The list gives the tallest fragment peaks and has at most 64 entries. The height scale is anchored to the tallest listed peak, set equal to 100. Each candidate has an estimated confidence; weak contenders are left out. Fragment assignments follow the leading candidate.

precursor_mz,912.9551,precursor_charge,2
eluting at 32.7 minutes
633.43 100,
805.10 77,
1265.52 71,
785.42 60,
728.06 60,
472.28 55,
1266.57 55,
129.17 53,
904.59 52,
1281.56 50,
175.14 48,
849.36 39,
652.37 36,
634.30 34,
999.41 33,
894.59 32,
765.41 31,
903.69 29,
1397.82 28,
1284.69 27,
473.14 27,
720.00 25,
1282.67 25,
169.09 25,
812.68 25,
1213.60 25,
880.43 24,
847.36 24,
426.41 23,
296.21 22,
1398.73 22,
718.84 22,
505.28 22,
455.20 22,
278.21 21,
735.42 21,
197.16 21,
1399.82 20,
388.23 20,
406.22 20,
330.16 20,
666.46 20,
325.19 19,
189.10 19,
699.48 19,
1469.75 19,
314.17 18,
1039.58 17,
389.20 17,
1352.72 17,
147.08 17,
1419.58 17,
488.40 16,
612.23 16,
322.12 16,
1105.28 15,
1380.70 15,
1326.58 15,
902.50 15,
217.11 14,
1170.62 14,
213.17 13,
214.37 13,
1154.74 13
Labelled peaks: {"147.08": "y1 +K", "278.21": "y2 +M", "406.22": "y3 +Q", "505.28": "y4 +V", "652.37": "y5 +F", "765.41": "y6 +L", "902.50": "y7 +H", "1039.58": "y8 +H", "1213.60": "y10 +SS", "1284.69": "y11 +A", "805.10": "y14 2+ +PVQ", "217.11": "b2 +DT", "314.17": "b3 +P", "612.23": "b6 +VQA", "699.48": "b7 +S", "1419.58": "b13", "129.17": "y1-H2O", "388.23": "y3-H2O", "296.21": "b3-H2O", "189.10": "a2"}
Possible sequences:
- DTPVQASSHHLFVQMK	99%
Chemical formula: C80H125N23O24S
Monoisotopic mass: 1823.8989 Da
Error: -1.8 ppm
Matched intensity: 28%
Backbone bonds with an ion: 13 of 15
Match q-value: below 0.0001
Source protein: Dedicator of cytokinesis protein 4 (DOCK4, Q8N1I0)
Protein positions: 192-207
Organism: Homo sapiens

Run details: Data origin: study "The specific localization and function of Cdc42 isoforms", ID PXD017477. Organism of origin: Homo sapiens. Recorded for this sample: strain: HEK; material: cell lysate; extract: GFP-Trap immunoprecipitation, on-bead trypsin/LysC digest; time: 2 days after transfection. Enzyme used for proteolysis: trypsin. The mass spectrometer used was Orbitrap Fusion, with HCD as the fragmentation method. Fragments were measured at unit resolution, so match them within 0.5 m/z.